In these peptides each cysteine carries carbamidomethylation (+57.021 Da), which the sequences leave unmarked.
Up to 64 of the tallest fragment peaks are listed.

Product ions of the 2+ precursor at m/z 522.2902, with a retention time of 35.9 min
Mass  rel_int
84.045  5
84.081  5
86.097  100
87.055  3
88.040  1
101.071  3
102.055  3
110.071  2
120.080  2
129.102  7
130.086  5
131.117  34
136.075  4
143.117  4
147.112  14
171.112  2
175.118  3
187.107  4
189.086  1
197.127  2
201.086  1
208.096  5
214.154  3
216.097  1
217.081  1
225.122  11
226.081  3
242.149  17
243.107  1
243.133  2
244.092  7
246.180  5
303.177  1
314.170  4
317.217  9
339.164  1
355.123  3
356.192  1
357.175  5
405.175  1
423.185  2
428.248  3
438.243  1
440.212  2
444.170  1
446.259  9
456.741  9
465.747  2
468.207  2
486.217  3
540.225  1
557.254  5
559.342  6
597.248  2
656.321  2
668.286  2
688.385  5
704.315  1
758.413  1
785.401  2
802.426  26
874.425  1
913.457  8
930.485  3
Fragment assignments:
y1 +K 147.112
y2 +V 246.180
y3 +A 317.217
y4 +E 446.259
y5 +I 559.342
y6 +E 688.385
y7 +N 802.426
y8 +Q 930.485
y8++ 465.747
b2 +LQ 242.149
b3 +N 356.192
y1-H2O 129.102
y1-NH3 130.086
y4-H2O 428.248
y7-NH3 785.401
y8-NH3 913.457
y8-H2O++ 456.741
b2-NH3 225.122
b3-NH3 339.164
b4-NH3 468.207
a2 214.154
internal-AV-CO 143.117
internal-AV 171.112
internal-EA 201.086
internal-NE-CO 216.097
internal-NE-H2O 226.081
internal-QN 243.107
internal-EI 243.133
internal-NE 244.092
internal-IEA 314.170
internal-NEI 357.175
internal-NEIE 486.217
imm E-H2O 84.045
imm K-NH3 84.081
imm L/I 86.097
imm N 87.055
imm Q 101.071
imm E 102.055
Match: LQNEIEAVK
Estimated confidence: confident, 99%
Formula: C45H78N12O16
Mass error: -0.0 ppm
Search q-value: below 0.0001

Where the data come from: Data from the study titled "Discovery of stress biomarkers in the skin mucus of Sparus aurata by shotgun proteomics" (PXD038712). The sample was taken from Sparus aurata. Sample details: material: skin mucus; treatment: hypoxia. Digestion was done with trypsin. MS instrument: Q Exactive.